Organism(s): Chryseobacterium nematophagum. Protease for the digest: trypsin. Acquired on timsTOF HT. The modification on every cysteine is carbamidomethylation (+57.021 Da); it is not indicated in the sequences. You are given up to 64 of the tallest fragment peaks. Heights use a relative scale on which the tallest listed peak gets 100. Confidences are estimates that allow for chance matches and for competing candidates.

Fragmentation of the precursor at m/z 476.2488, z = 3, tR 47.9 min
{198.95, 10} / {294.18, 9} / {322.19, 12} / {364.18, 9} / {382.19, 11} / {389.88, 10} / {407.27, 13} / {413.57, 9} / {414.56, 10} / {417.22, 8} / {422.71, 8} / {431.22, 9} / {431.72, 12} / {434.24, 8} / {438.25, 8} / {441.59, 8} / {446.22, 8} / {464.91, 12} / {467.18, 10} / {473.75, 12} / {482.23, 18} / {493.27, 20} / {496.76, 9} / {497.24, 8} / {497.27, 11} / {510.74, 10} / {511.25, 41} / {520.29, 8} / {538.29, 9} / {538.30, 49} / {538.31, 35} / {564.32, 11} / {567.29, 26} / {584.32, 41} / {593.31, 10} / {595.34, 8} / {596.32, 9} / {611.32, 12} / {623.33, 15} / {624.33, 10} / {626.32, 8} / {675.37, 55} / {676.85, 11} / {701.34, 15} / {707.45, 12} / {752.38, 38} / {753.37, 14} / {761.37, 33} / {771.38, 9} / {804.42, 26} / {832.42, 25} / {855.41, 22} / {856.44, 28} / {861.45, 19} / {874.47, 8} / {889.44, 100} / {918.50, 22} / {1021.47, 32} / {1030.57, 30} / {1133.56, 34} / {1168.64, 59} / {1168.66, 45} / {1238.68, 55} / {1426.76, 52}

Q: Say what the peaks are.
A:
294.18: y(2) +FK
407.27: y(3) +L
538.31: y(4) +M
675.37: y(5) +H
804.42: y(6) +E
1030.57: y(8) +LL
584.32: y(9)^2+ +H
1238.68: y(10) +A
623.33: b(6)
752.38: b(7) +E
889.44: b(8) +H
510.74: b(9)^2+ +M
1133.56: b(10) +L
567.29: b(10)^2+
611.32: y(10)-NH3^2+
676.85: y(11)-NH3^2+
595.34: a(6)
322.19: internal AHL
382.19: internal HML

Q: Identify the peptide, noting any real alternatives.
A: GMAHLLEHMLFK
Estimated probability: 99%